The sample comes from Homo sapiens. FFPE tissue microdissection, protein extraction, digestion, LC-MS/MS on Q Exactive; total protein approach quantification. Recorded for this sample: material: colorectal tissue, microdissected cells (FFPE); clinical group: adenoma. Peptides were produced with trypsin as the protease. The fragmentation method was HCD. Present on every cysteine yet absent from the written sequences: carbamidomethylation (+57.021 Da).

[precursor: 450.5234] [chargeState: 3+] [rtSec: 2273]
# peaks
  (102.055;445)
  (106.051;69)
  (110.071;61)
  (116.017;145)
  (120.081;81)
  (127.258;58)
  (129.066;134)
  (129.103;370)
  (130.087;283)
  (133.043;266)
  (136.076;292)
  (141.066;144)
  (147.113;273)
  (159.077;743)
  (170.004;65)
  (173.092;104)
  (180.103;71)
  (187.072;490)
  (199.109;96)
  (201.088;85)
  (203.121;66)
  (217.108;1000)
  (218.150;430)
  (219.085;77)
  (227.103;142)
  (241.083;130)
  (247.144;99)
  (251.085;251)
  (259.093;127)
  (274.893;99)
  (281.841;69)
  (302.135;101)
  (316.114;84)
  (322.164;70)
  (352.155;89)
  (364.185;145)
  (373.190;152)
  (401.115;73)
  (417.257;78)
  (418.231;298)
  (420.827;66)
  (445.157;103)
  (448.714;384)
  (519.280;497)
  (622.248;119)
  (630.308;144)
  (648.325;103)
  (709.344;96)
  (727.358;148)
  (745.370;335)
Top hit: DAEECPETAEAK - high, 99%
Formula: C53H84N14O25S
Calculated mass: 1348.5453 Da
Error: +2.3 ppm
Share of listed intensity explained: 62%
Bonds covered: 9 of 11
Protein's organism: Homo sapiens
Stretches of unproven order: D1-A2, A9-E10
Peak annotations:
147.113  y1
218.150  y2
418.231  y4
519.280  y5
648.325  y6
745.370  y7
373.190  y7++
187.072  b2
316.114  b3
445.157  b4
129.103  y1-H2O
130.087  y1-NH3
630.308  y6-H2O
727.358  y7-H2O
364.185  y7-H2O++
159.077  a2
173.092  int. TA
199.109  int. PE-CO
201.088  int. AE
227.103  int. PE
241.083  int. EE-H2O
259.093  int. EE
302.135  int. ETA
102.055  immonium E
133.043  immonium C(cam)